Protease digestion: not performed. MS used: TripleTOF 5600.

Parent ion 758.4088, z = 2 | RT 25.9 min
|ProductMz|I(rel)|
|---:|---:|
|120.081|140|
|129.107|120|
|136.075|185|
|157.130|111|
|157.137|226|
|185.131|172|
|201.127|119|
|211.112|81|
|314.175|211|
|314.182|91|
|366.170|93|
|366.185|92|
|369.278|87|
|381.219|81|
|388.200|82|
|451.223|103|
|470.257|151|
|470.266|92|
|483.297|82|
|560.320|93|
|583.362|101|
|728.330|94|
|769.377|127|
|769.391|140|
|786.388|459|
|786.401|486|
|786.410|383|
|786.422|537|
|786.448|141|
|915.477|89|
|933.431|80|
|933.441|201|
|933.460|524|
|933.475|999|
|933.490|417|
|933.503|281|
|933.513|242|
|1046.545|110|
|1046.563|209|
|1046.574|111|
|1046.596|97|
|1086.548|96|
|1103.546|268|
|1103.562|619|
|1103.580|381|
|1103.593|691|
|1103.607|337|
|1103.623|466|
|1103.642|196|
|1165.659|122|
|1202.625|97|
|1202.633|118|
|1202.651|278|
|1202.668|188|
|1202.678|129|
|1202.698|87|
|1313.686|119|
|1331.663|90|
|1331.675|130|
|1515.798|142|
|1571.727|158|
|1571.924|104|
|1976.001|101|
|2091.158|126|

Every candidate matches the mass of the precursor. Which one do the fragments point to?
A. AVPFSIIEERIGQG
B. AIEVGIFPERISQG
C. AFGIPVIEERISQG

Answer: B, AIEVGIFPERISQG.

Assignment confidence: 95%
Assigned peaks:
m/z 120.081: F immonium
m/z 185.131: b2+
m/z 314.175: b3+
m/z 470.257: b5+
m/z 560.320: y5+
m/z 769.377: y7-NH3+
m/z 786.410: y7+
m/z 915.477: y8-H2O+
m/z 933.475: y8+
m/z 1046.563: y9+
m/z 1086.548: y10-NH3+
m/z 1103.580: y10+
m/z 1202.651: y11+
m/z 1313.686: y12-H2O+
m/z 1331.675: y12+